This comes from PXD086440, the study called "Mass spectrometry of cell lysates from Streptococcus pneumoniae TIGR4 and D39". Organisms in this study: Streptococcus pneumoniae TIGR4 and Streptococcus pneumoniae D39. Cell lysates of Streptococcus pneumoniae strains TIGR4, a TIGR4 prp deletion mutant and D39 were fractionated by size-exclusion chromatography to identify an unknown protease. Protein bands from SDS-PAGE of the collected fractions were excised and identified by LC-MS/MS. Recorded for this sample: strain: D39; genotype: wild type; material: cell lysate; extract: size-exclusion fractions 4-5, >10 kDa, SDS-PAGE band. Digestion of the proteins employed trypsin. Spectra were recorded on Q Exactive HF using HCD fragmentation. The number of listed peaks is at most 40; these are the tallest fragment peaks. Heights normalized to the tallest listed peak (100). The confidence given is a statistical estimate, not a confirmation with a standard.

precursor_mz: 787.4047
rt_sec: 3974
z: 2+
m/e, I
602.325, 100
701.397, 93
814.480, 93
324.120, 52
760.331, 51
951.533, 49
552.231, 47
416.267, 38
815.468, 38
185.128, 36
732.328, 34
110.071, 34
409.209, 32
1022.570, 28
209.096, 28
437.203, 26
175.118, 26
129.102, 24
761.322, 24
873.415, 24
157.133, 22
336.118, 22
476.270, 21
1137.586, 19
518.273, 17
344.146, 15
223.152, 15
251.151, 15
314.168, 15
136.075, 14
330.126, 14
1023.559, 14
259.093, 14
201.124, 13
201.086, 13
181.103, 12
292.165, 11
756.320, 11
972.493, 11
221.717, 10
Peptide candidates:
  [Gln->pyro-Glu]-QPDLDAHLVGEGIAR (firm)
Modifications: cyclisation to pyroglutamate on the N-terminus
Formula: C68H108N20O23
Theoretical neutral mass: 1572.7896 Da
Mass error: +3.3 ppm
Intensity explained: 74%
Backbone bonds with an ion: 9 of 14
Protein match: Small ribosomal subunit protein uS3 (rpsC, Q04MN0)
Marked peaks:
- y6, 602.325
- y7, 701.397
- y8, 814.480
- b3, 324.120
- b7, 760.331
- y9, 951.533
- b5, 552.231
- y4, 416.267
- internal-IA, 185.128
- a7, 732.328
- imm. H, 110.071
- a4, 409.209
- y10, 1022.570
- b4, 437.203
- y1, 175.118
- b8, 873.415
- internal-IA-CO, 157.133
- y9++, 476.270
- y11, 1137.586
- internal-DLD, 344.146
- internal-HL, 251.151
- b9, 972.493